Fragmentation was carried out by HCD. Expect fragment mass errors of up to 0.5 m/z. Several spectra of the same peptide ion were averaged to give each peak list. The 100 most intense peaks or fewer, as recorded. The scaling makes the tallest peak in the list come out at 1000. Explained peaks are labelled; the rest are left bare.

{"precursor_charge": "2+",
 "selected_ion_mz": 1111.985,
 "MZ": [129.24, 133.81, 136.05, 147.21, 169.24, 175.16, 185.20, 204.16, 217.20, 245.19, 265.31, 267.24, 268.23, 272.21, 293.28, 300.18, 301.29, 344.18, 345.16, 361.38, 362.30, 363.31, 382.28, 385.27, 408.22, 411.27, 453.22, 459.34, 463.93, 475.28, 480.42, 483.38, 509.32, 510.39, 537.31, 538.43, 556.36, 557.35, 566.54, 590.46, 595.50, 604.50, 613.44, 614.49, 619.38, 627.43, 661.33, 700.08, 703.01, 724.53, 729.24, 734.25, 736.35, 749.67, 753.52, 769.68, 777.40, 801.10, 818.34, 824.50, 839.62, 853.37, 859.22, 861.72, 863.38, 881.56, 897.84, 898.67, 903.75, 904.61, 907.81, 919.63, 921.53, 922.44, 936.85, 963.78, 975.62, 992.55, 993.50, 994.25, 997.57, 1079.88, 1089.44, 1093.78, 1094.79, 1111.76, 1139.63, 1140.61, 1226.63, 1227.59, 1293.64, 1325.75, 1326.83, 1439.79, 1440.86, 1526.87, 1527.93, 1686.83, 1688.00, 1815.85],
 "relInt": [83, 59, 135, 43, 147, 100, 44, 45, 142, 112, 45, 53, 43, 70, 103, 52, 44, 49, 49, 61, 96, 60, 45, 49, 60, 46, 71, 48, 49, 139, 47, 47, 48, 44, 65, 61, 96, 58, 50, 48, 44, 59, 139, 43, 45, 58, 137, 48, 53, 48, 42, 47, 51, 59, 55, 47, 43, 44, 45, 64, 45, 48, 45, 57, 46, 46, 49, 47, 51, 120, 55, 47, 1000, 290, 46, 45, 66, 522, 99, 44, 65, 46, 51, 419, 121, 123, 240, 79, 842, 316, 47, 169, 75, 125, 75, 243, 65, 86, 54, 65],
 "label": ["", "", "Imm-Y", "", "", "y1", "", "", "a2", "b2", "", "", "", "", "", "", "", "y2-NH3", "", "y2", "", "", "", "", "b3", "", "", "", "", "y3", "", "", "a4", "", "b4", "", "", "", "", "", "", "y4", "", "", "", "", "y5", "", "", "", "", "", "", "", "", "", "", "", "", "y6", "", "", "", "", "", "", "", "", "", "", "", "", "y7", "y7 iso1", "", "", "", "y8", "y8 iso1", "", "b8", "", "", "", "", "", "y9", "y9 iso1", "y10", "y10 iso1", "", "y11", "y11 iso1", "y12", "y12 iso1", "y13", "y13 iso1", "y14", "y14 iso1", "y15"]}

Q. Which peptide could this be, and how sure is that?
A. LMYEC[Carbamidomethyl]SNVSFAPYGENWR
ID confidence: 99%

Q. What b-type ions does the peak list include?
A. b2, b3, b4 and b8.

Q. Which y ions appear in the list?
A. y1, y2, y3, y4, y5, y6, y7, y8, y9, y10, y11, y12, y13, y14 and y15.

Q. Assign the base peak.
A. That peak, m/z 921.53, is y7: the last 7 residues (PYGENWR), charge 1+.